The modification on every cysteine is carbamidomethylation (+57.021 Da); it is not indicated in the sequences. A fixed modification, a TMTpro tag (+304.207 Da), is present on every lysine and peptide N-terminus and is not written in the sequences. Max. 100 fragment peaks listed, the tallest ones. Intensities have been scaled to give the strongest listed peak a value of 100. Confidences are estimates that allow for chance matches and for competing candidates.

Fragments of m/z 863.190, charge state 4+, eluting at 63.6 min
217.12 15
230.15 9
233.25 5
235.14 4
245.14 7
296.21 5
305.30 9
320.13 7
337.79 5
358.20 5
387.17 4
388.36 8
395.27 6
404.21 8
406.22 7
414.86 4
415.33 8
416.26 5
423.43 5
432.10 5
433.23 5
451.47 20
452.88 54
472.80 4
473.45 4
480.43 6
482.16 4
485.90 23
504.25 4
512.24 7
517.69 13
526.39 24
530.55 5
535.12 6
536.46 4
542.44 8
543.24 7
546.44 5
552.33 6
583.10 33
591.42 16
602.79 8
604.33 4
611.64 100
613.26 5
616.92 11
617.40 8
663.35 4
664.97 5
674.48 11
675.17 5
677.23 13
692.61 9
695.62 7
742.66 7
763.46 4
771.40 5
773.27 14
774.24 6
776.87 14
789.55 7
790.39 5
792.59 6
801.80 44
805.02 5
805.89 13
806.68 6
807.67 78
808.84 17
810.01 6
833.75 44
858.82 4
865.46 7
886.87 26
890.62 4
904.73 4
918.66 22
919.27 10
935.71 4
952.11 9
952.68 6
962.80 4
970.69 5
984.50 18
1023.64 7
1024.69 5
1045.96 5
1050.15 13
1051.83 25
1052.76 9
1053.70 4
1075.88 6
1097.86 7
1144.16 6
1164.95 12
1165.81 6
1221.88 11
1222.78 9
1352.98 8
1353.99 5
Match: TGQTDPFLGMMMGLGGGM(+15.99)DFDSKK (prob. 98%)
Backbone bonds with an ion: 13 of 23
Species: Mus musculus
Neutral mass: 3448.731 Da
Order not fixed by the main ion series: T1-Q3, G13-L14, G17-K23
Identified fragments: 611.64 (b9++) | 807.67 (b5) | 452.88 (b6++) | 833.75 (y10++) | 583.10 (b8++) | 1051.83 (b7) | 918.66 (y12++) | 451.47 (y1) | 984.50 (y13++) | 808.84 (b5 isotope) | 591.42 (b3) | 776.87 (y8++) | 677.23 (b10++) | 1164.95 (b8) | 1221.88 (b9) | 674.48 (b4-H2O or y6++) | 692.61 (b4) | 1222.78 (b9 isotope) | 1052.76 (b7 isotope) | 1352.98 (b10) | 1165.81 (b8 isotope) | 1353.99 (b10 isotope) | 904.73 (b6)

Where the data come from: The sample was prepared from Mus musculus. Sample details: material: cerebellum; tmt mix: wild type and Fmr1 knockout. Protease used: trypsin. The fragmentation method was HCD, and the measurements were made on Orbitrap Eclipse. Fragments were measured at unit resolution, so match them within 0.5 m/z.